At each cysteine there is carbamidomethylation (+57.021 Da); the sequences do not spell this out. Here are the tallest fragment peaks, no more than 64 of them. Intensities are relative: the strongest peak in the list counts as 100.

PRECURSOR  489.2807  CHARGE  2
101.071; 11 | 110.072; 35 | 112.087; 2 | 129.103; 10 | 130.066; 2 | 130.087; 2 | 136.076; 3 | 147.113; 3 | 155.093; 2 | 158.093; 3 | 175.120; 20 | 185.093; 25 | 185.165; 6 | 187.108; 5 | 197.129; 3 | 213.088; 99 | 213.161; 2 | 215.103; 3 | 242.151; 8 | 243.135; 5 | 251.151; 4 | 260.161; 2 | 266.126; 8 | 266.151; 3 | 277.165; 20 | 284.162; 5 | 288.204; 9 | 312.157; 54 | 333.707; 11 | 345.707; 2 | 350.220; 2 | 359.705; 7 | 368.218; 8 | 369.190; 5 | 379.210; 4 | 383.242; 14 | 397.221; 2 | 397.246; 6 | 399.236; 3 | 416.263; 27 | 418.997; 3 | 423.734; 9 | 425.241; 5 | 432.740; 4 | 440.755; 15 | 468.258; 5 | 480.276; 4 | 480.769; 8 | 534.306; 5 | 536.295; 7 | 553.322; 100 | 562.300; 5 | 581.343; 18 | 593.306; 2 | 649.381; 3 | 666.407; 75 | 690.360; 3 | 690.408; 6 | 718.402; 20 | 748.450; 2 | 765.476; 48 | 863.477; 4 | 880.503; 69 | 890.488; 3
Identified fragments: 175.120 y1+ +R; 288.204 y2+ +L; 416.263 y3+ +Q; 553.322 y4+ +H; 277.165 y4++; 666.407 y5+ +L; 333.707 y5++; 765.476 y6+ +V; 383.242 y6++; 880.503 y7+ +D; 440.755 y7++; 213.088 b2+ +PD; 312.157 b3+ +V; 425.241 b4+ +L; 562.300 b5+ +H; 690.360 b6+ +Q; 158.093 y1-NH3+; 399.236 y3-NH3+; 536.295 y4-NH3+; 649.381 y5-NH3+; 748.450 y6-NH3+; 863.477 y7-NH3+; 185.093 a2+; 284.162 a3+; 397.246 a4+; 534.306 a5+; 480.276 prec-H2O++; 480.769 prec-NH3++; 185.165 int VL-CO; 187.108 int DV-CO; 213.161 int VL; 215.103 int DV; 242.151 int QL; 251.151 int LH; 266.126 int HQ; 350.220 int VLH; 379.210 int LHQ; 101.071 imm Q; 110.072 imm H; 112.087 imm R-NH3
Proposed peptide: PDVLHQLR
Probability correct: 99%
Next best: nothing close
Mods: none | Elemental formula: C43H72N14O12 | Share of listed intensity explained: 85% | Bond coverage: 7 of 7 | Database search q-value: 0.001 | Protein: Complement factor D (Cfd, P03953) | Protein positions: 164-171 | Observed mass: 976.547 Da | Order not shown by the fragments: none

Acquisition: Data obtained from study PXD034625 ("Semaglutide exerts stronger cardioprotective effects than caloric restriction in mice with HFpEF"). The sample under study is from Mus musculus. Conditions of this sample: material: blood plasma. The peptides come from proteins digested with trypsin. For these spectra the fragmentation method was HCD.